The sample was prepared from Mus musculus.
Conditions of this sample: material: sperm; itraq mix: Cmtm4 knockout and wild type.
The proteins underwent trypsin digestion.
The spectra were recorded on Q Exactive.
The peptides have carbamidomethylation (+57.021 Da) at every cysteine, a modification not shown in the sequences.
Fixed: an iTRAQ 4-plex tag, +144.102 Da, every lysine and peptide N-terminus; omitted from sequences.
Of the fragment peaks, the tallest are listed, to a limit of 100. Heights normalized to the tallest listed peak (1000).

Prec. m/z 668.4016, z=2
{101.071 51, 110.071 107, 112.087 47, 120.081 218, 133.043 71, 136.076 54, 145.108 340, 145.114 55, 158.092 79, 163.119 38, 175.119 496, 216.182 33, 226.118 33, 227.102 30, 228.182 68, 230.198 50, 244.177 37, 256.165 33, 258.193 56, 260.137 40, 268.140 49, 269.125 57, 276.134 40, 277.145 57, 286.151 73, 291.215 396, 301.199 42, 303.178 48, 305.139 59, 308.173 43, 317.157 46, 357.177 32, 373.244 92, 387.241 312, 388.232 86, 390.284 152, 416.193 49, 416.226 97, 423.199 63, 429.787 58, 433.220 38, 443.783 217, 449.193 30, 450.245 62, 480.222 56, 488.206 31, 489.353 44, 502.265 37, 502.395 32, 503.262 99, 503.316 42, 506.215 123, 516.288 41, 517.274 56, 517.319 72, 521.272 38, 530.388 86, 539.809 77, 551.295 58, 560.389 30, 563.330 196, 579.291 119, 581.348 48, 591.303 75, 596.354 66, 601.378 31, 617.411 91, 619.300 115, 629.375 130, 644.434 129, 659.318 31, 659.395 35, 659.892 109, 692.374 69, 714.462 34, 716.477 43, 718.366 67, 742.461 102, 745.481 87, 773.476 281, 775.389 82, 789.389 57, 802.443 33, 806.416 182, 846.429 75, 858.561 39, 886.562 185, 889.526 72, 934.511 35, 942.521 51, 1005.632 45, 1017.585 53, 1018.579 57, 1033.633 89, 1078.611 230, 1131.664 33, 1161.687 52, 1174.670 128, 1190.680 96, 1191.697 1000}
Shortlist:
* LKNELFQR (prob. 99%)
Theoretical neutral mass: 1334.7914 Da
Intensity explained: 46%
Bond coverage: 7 of 7
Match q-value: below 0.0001
Neutral mass: 1334.789 Da
Order not fixed by the main ion series: none
Fragment assignments:
y1 175.119
y2 303.178
y3 450.245
y4 563.330
y5 692.374
y6 806.416
y7 1078.611
y7^2+ 539.809
b1 258.193
b2 530.388
b3 644.434
b4 773.476
b4^2+ 387.241
b5 886.562
b5^2+ 443.783
b6 1033.633
b6^2+ 517.319
b7 1161.687
b7^2+ 581.348
y1-17 158.092
y2-17 286.151
y3-17 433.220
y6-17 789.389
a1 230.198
a2 502.395
a4 745.481
a5 858.561
a6 1005.632
prec-18^2+ 659.395
prec-17^2+ 659.892
int(NEL) 357.177
int(KNE) 516.288
int(KNEL) 629.375
imm Q 101.071
imm R-17 112.087
imm F 120.081
intact tag 145.108